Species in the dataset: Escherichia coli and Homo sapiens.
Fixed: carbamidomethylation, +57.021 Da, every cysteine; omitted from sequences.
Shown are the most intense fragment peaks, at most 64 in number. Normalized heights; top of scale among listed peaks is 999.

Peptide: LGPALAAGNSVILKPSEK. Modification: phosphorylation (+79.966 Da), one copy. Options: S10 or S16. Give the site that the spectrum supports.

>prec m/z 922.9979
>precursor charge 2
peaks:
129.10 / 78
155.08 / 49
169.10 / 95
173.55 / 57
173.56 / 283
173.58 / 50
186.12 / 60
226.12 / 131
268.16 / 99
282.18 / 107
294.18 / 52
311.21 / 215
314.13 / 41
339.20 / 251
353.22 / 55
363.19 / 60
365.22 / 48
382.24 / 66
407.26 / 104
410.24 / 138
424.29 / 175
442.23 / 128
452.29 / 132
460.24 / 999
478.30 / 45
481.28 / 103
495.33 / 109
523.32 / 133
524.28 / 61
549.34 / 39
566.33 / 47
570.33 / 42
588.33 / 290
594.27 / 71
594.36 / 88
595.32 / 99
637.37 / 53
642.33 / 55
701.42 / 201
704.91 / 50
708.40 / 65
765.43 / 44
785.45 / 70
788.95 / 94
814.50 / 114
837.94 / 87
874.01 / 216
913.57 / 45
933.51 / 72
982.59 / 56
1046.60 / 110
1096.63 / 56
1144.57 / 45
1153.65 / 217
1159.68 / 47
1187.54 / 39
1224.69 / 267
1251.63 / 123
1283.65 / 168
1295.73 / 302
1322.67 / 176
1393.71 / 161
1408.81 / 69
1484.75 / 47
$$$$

LGPALAAGNS[Phospho]VILKPSEK, with S10 as the site. When tested against y_4 at 460.24, y_5 at 588.33 and y_6 at 701.42, the placement at S10 holds and the placement at S16 does not.

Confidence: firm
What each peak is: {"y_3": 363.19, "y_4": 460.24, "y_5": 588.33, "y_6": 701.42, "y_7": 814.50, "y_8": 913.57, "y_11": 1251.63, "y_12": 1322.67, "y_13": 1393.71, "y_16^2+": 837.94, "b_3": 268.16, "b_4": 339.20, "b_5": 452.29, "b_6": 523.32, "b_7": 594.36, "b_9": 765.43, "b_12": 1144.57, "y_1-H2O": 129.10, "y_4-H2O": 442.23, "y_5-H2O": 570.33, "y_9-H3PO4": 982.59, "y_10-H3PO4": 1096.63, "y_11-H3PO4": 1153.65, "y_12-H3PO4": 1224.69, "y_13-H3PO4": 1295.73, "y_14-H3PO4": 1408.81, "y_14-H3PO4^2+": 704.91, "y_16-H3PO4^2+": 788.95, "b_11-H3PO4": 933.51, "b_12-H3PO4": 1046.60, "b_13-H3PO4": 1159.68, "a_4": 311.21, "a_5": 424.29, "a_6": 495.33, "parent-H3PO4^2+": 874.01, "GP internal": 155.08, "PA internal": 169.10, "GPA internal": 226.12, "PAL internal": 282.18, "PSE internal": 314.13, "PALA internal": 353.22, "PALAAG internal": 481.28}